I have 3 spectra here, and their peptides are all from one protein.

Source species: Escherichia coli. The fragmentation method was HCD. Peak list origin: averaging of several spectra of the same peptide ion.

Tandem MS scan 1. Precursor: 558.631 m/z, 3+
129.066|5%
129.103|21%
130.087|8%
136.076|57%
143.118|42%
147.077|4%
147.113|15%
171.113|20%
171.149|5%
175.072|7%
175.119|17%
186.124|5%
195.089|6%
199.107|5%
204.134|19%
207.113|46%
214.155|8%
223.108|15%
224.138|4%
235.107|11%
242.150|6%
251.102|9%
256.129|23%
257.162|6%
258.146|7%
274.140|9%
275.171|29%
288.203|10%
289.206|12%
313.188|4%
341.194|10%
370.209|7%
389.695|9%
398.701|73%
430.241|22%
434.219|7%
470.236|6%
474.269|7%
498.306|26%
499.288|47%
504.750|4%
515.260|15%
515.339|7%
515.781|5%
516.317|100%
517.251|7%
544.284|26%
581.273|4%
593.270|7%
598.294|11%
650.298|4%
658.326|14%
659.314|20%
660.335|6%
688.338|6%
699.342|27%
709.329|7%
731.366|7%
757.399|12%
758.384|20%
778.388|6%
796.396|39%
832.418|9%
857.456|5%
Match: KIRM(ox)VYAPTQEHGK (prob. 99%)
Peak identities: 129.103 [y(1)-H2O]; 130.087 [y(1)-NH3]; 136.076 [imm. Y]; 147.113 [y(1)]; 186.124 [y(2)-H2O]; 204.134 [y(2)]; 341.194 [y(3)]; 389.695 [y(7)-H2O++]; 398.701 [y(7)++]; 434.219 [y(8)++]; 470.236 [y(4)]; 581.273 [y(5)-NH3]; 593.270 [internal PTQEH]; 598.294 [y(5)]; 650.298 [internal PTQEHG]; 699.342 [y(6)]; 778.388 [y(7)-H2O]; 796.396 [y(7)]

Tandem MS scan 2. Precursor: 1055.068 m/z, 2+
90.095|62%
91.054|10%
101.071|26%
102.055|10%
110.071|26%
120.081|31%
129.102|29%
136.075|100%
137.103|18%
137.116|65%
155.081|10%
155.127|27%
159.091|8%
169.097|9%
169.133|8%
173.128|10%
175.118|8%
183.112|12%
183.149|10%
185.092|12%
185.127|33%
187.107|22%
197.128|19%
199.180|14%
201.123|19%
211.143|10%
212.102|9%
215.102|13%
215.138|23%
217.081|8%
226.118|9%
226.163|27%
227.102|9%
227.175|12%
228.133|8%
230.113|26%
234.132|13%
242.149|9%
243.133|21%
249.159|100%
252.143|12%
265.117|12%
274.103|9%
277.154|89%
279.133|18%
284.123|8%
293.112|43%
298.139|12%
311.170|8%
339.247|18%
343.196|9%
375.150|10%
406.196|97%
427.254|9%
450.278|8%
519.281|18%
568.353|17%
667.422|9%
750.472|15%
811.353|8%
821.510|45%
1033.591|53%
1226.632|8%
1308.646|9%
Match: IYELLDK(+8)TDIDDVTQLAK(+8) (prob. 99%)
Peak identities: 101.071 [imm. Q]; 102.055 [imm. E]; 136.075 [imm. Y]; 137.116 [y(1)-H2O]; 155.127 [y(1)]; 226.163 [y(2)]; 249.159 [a(2)]; 277.154 [b(2)]; 339.247 [y(3)]; 343.196 [internal TQL]; 406.196 [b(3)]; 450.278 [y(4)-NH3]; 519.281 [b(4)]; 568.353 [y(5)]; 667.422 [y(6)]; 1226.632 [y(11)]

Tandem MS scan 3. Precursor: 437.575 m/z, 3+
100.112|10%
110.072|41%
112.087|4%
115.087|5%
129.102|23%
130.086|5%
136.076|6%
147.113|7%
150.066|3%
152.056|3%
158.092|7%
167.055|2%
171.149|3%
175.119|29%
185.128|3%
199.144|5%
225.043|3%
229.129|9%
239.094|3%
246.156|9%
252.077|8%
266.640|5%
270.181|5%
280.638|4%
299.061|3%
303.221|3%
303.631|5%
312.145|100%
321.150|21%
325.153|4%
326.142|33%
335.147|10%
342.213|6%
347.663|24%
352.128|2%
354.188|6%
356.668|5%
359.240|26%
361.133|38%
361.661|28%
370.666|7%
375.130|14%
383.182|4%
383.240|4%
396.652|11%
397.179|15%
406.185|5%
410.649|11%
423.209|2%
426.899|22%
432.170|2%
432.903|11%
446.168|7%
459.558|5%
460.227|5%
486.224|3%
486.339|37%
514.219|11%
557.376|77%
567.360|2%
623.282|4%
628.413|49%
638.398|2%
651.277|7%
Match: GGRT(me)C(cam)HAAI(me)IAR (prob. 99%)
Peak identities: 110.072 [imm. H]; 112.087 [imm. R-NH3]; 158.092 [y(1)-NH3]; 175.119 [y(1)]; 229.129 [y(2)-NH3]; 246.156 [y(2)]; 270.181 [internal AAI(me)]; 342.213 [y(3)-NH3]; 359.240 [y(3)]; 383.240 [y(7)++]; 486.339 [y(4)]; 557.376 [y(5)]; 628.413 [y(6)]

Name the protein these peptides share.
Phosphoenolpyruvate synthase (ppsA, P23538).

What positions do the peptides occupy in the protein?
IYELLDKTDIDDVTQLAK (69-86), KIRMVYAPTQEHGK (264-277), GGRTCHAAIIAR (416-427).

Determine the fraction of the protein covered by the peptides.
44/792 residues (6%).